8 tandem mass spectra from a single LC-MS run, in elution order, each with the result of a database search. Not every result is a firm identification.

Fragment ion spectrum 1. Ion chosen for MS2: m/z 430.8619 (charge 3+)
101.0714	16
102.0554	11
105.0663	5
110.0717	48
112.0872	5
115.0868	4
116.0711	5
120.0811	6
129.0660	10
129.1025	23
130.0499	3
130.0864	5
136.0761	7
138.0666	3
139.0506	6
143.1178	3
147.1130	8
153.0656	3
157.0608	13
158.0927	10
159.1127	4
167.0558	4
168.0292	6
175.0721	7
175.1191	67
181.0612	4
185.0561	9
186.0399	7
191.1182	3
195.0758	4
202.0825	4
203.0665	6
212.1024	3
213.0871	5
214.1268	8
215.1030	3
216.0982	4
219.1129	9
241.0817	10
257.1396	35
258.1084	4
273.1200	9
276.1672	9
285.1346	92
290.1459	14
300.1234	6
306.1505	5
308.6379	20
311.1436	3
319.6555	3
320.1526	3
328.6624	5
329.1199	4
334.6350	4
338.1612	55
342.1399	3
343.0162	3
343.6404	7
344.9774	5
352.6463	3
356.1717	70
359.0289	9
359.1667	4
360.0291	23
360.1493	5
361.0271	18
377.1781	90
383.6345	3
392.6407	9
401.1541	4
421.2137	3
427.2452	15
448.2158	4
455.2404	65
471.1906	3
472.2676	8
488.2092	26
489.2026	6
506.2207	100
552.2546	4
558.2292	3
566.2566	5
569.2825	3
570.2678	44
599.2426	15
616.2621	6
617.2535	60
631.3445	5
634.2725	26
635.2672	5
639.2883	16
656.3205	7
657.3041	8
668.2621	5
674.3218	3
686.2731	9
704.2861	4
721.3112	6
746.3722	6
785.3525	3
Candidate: HFAVN[+0.9840]SQESDR
ID confidence: secure, 99%
Chemical formula: C53H79N17O21
Precursor error: +0.2 ppm
Taxon: Segatella baroniae
Order not shown by the fragments: H1-F2
Fragment ions:
y4	506.2207
b2	285.1346
y3	377.1781
b3	356.1717
y1	175.1191
b4	455.2404
y5-NH3	617.2535
b3-H2O	338.1612
immonium H	110.0717
b5	570.2678
a2	257.1396
y4-H2O	488.2092
y5-H2O++	308.6379
b6-H2O	639.2883
immonium Q	101.0714
a4	427.2452
y2	290.1459
immonium E	102.0554
y1-NH3	158.0927
internal FA	219.1129
internal N[+0.9840]S-H2O	185.0561
y2-NH3	273.1200
b6	657.3041
internal N[+0.9840]S-CO	175.0721
y6	721.3112
immonium F	120.0811
internal N[+0.9840]S	203.0665
y3-NH3	360.1493
immonium R-NH3	112.0872
internal SQ	216.0982
internal QE	258.1084
y6-NH3	704.2861
b5-H2O	552.2546
y3-H2O	359.1667
internal VN[+0.9840]	215.1030
b7	785.3525
internal FA-CO	191.1182
y6-NH3++	352.6463

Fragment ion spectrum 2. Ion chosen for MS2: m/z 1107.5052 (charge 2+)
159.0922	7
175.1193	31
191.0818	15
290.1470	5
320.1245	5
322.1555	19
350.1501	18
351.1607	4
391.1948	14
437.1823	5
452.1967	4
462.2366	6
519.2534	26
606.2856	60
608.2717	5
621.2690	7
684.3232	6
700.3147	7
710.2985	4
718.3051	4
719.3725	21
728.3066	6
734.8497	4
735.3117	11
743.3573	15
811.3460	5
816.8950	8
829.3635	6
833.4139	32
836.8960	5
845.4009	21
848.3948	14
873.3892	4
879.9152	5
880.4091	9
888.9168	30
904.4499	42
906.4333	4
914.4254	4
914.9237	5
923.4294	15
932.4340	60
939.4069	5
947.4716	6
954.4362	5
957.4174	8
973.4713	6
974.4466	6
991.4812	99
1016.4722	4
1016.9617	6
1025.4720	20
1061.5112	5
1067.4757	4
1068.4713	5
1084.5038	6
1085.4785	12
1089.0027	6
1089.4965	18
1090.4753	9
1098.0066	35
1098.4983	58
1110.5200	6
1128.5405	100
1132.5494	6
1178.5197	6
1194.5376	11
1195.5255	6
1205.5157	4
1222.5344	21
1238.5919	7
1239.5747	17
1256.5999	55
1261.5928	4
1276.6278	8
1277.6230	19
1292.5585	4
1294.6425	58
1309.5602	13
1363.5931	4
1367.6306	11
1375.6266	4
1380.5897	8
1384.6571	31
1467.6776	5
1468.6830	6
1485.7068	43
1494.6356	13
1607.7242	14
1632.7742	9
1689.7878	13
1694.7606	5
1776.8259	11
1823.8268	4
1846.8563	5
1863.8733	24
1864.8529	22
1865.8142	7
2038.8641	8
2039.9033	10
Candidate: YWSSGFTQQHSANISGATDR as its M+1 isotope
ID confidence: secure, 99%
Chemical formula: C95H137N29O33
Taxon: Segatella baroniae
Order not shown by the fragments: none
Fragment ions:
y11	1128.5405
y10	991.4812
y6	606.2856
y18++	932.4340
parent-NH3++	1098.4983
y12	1256.5999
y14	1485.7068
y9	904.4499
parent-H2O++	1098.0066
y8	833.4139
y13	1384.6571
y1	175.1193
y17++	888.9168
y5	519.2534
y18	1863.8733
y7	719.3725
b10	1222.5344
y16++	845.4009
y19++	1025.4720
a2	322.1555
b2	350.1501
y12-NH3	1239.5747
y14++	743.3573
y18-H2O++	923.4294
b14	1607.7242
y3	391.1948
y16	1689.7878
b13	1494.6356
b11	1309.5602
b9	1085.4785
a10	1194.5376
y13-NH3	1367.6306
y17	1776.8259
y17-NH3++	880.4091
y15	1632.7742
y15++	816.8950
b12	1380.5897
b8	957.4174
a6	700.3147
immonium W	159.0922
y12-H2O	1238.5919
y13-NH3++	684.3232
y14-NH3	1468.6830
b6	728.3066
y11-H2O	1110.5200
y10-NH3	974.4466
y19-NH3++	1016.9617
y10-H2O	973.4713
y4	462.2366
b7-H2O	811.3460
b3	437.1823
y16-NH3++	836.8960
b8-H2O	939.4069
b15	1694.7606
y2	290.1470
y17-H2O++	879.9152
y19-H2O++	1016.4722
y14-NH3++	734.8497
b6-H2O	710.2985

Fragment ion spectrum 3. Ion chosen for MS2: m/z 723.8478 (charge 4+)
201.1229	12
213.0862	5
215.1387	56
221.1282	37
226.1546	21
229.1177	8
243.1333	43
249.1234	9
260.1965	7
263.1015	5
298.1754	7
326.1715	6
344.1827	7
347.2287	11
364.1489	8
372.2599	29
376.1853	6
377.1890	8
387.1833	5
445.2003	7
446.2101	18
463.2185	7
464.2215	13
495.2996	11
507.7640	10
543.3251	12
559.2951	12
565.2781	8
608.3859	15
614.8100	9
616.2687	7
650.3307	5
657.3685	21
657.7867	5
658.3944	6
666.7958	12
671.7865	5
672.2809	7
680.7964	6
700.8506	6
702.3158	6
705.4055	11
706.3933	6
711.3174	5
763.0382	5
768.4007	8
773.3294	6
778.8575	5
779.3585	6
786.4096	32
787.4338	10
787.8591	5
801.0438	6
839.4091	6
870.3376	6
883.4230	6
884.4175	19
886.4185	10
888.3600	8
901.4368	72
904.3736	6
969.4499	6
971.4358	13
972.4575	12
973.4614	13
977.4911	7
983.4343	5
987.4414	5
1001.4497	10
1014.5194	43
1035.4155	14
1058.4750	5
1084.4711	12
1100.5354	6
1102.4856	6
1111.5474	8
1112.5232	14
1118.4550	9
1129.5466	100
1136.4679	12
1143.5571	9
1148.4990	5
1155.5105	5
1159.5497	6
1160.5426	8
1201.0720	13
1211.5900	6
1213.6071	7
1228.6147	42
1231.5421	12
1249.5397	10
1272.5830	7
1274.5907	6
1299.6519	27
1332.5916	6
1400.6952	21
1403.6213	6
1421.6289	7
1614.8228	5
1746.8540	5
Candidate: IETFDSGSTHAMTLTAVDLDENGNPKK as its M+1 isotope
ID confidence: secure, 99%
Chemical formula: C122H195N33O46S
Taxon: Segatella baroniae
Order not shown by the fragments: I1-E2, S6-T9, H10-M12, T13-L14, G23-N24, P25-K27
Fragment ions:
y10	1129.5466
y8	901.4368
a2	215.1387
y9	1014.5194
b2	243.1333
y11	1228.6147
internal TF-CO	221.1282
y7	786.4096
y3	372.2599
y12	1299.6519
y6	657.3685
y13	1400.6952
internal PK	226.1546
y8-NH3	884.4175
y10-NH3	1112.5232
y23++	1201.0720
internal DL-CO	201.1229
y5	543.3251
y9++	507.7640
y11++	614.8100
y22++	1143.5571
internal TF	249.1234
internal DL	229.1177
internal TFD	364.1489
y10+++	377.1890
y10++	565.2781
y10-H2O	1111.5474
y7-H2O	768.4007
b3	344.1827
y18++	977.4911
y8-H2O	883.4230
b13-H2O++	680.7964
y13++	700.8506
y11-NH3	1211.5900
b3-H2O	326.1715
y24++	1274.5907
y23+++	801.0438
b15-H2O++	787.8591
y12++	650.3307
internal FD	263.1015
y15	1614.8228

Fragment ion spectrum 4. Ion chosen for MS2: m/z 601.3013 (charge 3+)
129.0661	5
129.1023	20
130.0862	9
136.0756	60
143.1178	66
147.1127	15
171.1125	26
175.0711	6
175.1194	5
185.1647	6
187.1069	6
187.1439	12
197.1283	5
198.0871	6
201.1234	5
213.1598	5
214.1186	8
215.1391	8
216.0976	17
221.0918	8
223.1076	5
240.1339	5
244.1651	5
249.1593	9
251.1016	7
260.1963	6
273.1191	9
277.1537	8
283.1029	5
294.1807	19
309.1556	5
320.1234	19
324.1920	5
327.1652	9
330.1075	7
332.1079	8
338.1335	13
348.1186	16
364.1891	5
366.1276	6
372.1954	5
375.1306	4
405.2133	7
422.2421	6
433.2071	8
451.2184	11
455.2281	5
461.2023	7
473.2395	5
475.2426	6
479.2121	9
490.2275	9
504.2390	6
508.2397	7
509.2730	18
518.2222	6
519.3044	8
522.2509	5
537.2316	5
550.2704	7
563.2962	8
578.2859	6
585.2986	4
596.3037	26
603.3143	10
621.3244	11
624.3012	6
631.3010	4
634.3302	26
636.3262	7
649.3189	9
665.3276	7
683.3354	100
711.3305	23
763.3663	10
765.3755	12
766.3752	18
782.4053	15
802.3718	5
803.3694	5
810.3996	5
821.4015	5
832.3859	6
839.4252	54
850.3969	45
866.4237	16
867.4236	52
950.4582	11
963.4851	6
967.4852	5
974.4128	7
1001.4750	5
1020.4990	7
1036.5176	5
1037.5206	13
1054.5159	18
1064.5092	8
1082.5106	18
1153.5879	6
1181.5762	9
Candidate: AVSSYLVS[+27.9949]QGVSSSQFK
ID confidence: probable, 85%
Chemical formula: C79H124N20O28
Precursor error: -4.1 ppm
Taxon: Segatella baroniae
Order not shown by the fragments: A1-V2, S3-Y5
Fragment ions:
y6	683.3354
a2	143.1178
immonium Y	136.0756
y8	839.4252
b2	171.1125
y5	596.3037
y1-H2O	129.1023
y2	294.1807
internal SSY-H2O	320.1234
y4	509.2730
y10	1082.5106
internal SQ	216.0976
y1	147.1127
y7	782.4053
internal SSY	338.1335
y7-NH3	765.3755
b6	621.3244
y9-NH3	950.4582
internal SSYL	451.2184
b6-H2O	603.3143
b5-H2O	490.2275
y1-NH3	130.0862
b4-H2O	327.1652
y11	1181.5762
y10-H2O	1064.5092
y2-NH3	277.1537
b5	508.2397
b10	1020.4990
internal SY	251.1016
y3-NH3	405.2133
y6-H2O	665.3276
internal LV-CO	185.1647
y9-H2O++	475.2426
internal SQ-H2O	198.0871
y3	422.2421
b9	963.4851
internal SS	175.0711
internal VS	187.1069
internal SYL	364.1891
b3-H2O	240.1339
internal SY-CO	223.1076
internal LV	213.1598
y9	967.4852

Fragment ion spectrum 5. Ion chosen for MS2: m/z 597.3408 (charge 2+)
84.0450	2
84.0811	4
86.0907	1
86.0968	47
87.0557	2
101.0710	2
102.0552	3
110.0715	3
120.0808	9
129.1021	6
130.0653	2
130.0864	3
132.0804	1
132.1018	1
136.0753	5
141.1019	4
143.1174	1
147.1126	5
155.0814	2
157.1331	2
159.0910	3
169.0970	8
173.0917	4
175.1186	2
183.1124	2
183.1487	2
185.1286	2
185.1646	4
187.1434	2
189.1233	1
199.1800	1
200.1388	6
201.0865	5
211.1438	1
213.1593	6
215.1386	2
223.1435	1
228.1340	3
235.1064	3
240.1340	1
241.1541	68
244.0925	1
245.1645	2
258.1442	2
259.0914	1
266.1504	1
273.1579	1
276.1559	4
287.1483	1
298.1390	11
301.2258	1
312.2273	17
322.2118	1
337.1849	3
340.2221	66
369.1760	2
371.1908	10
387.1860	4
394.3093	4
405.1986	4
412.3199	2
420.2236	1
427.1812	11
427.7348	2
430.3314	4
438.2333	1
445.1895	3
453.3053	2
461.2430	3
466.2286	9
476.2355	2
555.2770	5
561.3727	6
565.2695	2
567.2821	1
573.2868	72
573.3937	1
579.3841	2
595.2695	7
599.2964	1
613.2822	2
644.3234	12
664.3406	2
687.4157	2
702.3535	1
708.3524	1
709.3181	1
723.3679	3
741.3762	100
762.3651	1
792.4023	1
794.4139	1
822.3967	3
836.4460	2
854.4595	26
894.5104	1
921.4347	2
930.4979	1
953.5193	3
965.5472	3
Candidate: [+27.9949]-VLVLPAPAEEK
ID confidence: probable, 85%
Chemical formula: C55H92N12O17
Precursor error: -2.8 ppm
Taxon: Segatella baroniae
Order not shown by the fragments: V1-L2
Fragment ions:
y7	741.3762
y5	573.2868
b2	241.1541
b3	340.2221
immonium L/I	86.0968
y8	854.4595
a3	312.2273
y6	644.3234
internal PAE	298.1390
internal PAEE	427.1812
y7++	371.1908
internal PAPAE	466.2286
internal PA	169.0970
internal PAPAEE	595.2695
a2	213.1593
y1-H2O	129.1021
y1	147.1126
y5-H2O	555.2770
internal AE	201.0865
internal AE-CO	173.0917
y3	405.1986
y3-H2O	387.1860
internal PA-CO	141.1019
y2	276.1559
immonium K-NH3	84.0811
internal PAPA	337.1849
y7-H2O	723.3679
y9	953.5193
y1-NH3	130.0864
immonium E	102.0552
b4	453.3053
y4	476.2355
immonium E-H2O	84.0450
y2-H2O	258.1442
internal APAE	369.1760
y8-H2O	836.4460
internal LP-CO	183.1487
y8++	427.7348
internal LP	211.1438
b3-H2O	322.2118
internal PAP	266.1504
b2-H2O	223.1435
internal EE	259.0914
internal APA	240.1340
y5++	287.1483

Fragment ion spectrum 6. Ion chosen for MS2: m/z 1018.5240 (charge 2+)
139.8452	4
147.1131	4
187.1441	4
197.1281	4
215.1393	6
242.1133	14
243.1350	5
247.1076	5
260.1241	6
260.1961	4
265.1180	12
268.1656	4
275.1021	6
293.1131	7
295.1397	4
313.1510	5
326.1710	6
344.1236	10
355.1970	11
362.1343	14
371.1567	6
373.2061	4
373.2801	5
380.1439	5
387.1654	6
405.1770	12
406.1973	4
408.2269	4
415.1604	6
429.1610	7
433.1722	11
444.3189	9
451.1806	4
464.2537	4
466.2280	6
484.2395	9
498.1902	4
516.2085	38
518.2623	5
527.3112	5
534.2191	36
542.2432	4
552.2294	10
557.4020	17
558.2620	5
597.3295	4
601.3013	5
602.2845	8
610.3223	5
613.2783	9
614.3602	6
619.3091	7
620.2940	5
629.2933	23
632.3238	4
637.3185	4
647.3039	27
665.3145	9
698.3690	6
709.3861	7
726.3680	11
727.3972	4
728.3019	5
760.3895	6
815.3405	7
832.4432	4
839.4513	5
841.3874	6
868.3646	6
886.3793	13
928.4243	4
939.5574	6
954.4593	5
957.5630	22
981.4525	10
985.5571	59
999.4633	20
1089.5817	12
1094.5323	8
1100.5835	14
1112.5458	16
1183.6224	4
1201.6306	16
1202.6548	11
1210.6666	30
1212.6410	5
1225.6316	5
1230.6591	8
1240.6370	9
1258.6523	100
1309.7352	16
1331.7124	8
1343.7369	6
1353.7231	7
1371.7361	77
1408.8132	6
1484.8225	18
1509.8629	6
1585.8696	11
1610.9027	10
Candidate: EYSATIIGTDPS[+27.9949]TDLALIK
ID confidence: uncertain, 60%
Competing matches: EYSATIIGTDPST[+27.9949]DLALIK, outside chance, 25%
Taxon: Segatella baroniae
Fragment ions for the leading candidate:
y12	1258.6523
y13	1371.7361
y9	985.5571
b5-H2O	534.2191
b6-H2O	647.3039
y14	1484.8225
y5	557.4020
y11	1201.6306
internal SAT-H2O	242.1133
b3-H2O	362.1343
y10	1100.5835
a2	265.1180
y15	1585.8696
b4-H2O	433.1722
b5	552.2294
y4	444.3189
y12-H2O	1240.6370
internal PS[+27.9949]TDLA	613.2783
b6	665.3145
y13-H2O	1353.7231
b2	293.1131
internal TDPS[+27.9949]	429.1610
internal SAT	260.1241
b2-H2O	275.1021
internal GTDP	371.1567
b7-H2O	760.3895
internal TI	215.1393
y3	373.2801
b3	380.1439
internal SATI	373.2061
internal TI-CO	187.1441
y1	147.1131
y2	260.1961
y11-H2O	1183.6224
b4	451.1806
a6	637.3185
internal PS[+27.9949]TDL	542.2432
internal TI-H2O	197.1281

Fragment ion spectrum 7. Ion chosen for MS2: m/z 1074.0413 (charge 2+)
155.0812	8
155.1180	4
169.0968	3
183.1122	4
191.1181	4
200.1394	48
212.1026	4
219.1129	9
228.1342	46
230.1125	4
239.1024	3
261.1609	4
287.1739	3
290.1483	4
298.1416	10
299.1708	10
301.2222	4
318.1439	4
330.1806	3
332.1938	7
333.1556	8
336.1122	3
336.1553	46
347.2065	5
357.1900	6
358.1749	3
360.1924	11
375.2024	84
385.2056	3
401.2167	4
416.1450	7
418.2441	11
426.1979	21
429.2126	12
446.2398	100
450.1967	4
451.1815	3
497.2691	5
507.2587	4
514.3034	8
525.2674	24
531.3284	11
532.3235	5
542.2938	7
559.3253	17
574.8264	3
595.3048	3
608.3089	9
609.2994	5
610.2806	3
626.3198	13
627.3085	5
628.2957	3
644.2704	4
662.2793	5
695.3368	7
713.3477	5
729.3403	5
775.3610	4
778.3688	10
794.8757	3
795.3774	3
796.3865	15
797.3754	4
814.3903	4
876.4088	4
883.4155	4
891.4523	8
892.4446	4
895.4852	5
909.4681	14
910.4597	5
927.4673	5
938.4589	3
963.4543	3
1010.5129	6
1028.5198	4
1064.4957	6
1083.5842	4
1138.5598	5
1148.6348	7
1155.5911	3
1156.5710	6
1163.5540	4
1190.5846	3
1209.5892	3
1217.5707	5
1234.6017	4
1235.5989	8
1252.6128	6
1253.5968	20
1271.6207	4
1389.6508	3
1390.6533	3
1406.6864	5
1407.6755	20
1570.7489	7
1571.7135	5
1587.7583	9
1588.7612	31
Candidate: NIFAIPAEQVTSTITQN[-17.0265]PGY
ID confidence: uncertain, 50%
Competing matches: NIFAIPAEQVTSTITQ[-17.0265]NPGY, outside chance, 25%
Fragment ions for the leading candidate:
b4	446.2398
b3	375.2024
a2	200.1394
y3	336.1553
b2	228.1342
y15	1588.7612
internal PAEQV	525.2674
internal PAEQ	426.1979
b5	559.3253
b4-NH3	429.2126
a5	531.3284
a4	418.2441
internal PAE	298.1416
internal FA	219.1129
internal PG	155.0812
y4-NH3	416.1450
y15-H2O	1570.7489
internal IFA	332.1938
b5-NH3	542.2938
b3-H2O	357.1900
y10	1064.4957
y6	662.2793
a3	347.2065
y15-NH3	1571.7135
y7	775.3610
internal TQ-H2O	212.1026
y3-H2O	318.1439
b10	1083.5842
y8	876.4088
internal TQ	230.1125
internal IF	261.1609
y6-H2O	644.2704
internal FA-CO	191.1181
y11	1163.5540
b3-NH3	358.1749
internal PA	169.0968
y2	239.1024

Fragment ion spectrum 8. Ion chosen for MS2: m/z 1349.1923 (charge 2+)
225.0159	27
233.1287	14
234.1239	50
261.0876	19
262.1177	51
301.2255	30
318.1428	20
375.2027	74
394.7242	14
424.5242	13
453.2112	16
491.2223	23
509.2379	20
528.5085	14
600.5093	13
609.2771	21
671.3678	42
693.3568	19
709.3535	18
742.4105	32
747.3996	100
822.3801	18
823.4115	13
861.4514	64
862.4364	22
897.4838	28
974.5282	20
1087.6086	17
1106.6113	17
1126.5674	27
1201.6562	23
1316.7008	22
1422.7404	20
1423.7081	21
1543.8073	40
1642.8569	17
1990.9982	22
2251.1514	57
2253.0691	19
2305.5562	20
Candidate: NFIAPYGYQVNLDNLINPFQLDK as its M+1 isotope
ID confidence: secure, 99%
Chemical formula: C126H186N30O36
Taxon: Segatella baroniae
Order not shown by the fragments: N1-F2, P5-Y6, G7-Q9, N11-L12, P18-K23
Fragment ions:
y6	747.3996
b3	375.2027
y7	861.4514
y19	2251.1514
b2	262.1177
a2	234.1239
y13	1543.8073
y10	1201.6562
y11	1316.7008
y17	1990.9982
internal PYG	318.1428
y8	974.5282
y9	1087.6086
y14	1642.8569

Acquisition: Organism: Segatella baroniae B14. Sample details: strain: B14; material: cells; medium: M2-B. Digest: trypsin. How were the spectra acquired? On Q Exactive HF, using HCD.